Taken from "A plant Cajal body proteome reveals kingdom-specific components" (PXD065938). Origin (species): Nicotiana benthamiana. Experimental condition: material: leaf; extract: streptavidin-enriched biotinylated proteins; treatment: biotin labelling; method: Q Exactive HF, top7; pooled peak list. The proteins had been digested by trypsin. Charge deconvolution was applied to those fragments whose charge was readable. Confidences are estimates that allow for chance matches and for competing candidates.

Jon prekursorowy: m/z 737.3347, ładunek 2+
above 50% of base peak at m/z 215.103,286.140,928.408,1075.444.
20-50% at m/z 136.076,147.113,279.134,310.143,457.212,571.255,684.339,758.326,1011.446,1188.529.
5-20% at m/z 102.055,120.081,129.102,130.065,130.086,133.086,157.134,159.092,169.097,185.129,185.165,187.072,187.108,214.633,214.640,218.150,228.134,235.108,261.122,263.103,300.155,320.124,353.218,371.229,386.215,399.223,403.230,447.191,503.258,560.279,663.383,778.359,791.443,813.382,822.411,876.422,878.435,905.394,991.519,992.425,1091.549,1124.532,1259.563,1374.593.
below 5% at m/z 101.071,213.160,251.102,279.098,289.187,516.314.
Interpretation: VDALM[+15.9949]DEINFM[+31.9898]K (90%)
Elemental formula: C62H100N14O23S2; Monoisotopic mass: 1472.6527 Da; Explained intensity: 66%; Bond coverage: 11 of 11; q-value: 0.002; Protein: Keratin, type II cytoskeletal 5 (KRT5, P13647); Residues: 293-304; Stretches of unproven order: none
Assigned peaks: y1 147.113 | y2 310.143 | y3 457.212 | y4 571.255 | y5 684.339 | y6 813.382 | y7 928.408 | y8 1075.444 | y9 1188.529 | y10 1259.563 | y11 1374.593 | b2 215.103 | b3 286.140 | b4 399.223 | y1-H2O 129.102 | y1-NH3 130.086 | y8-CH4SO 1011.446 | y9-CH4SO 1124.532 | a2 187.108 | a4 371.229 | AL-CO internal 157.134 | AL internal 185.129 | DA internal 187.072 | IN internal 228.134 | DAL internal 300.155 | DALM[+15.9949] internal 447.191 | E immonium 102.055 | F immonium 120.081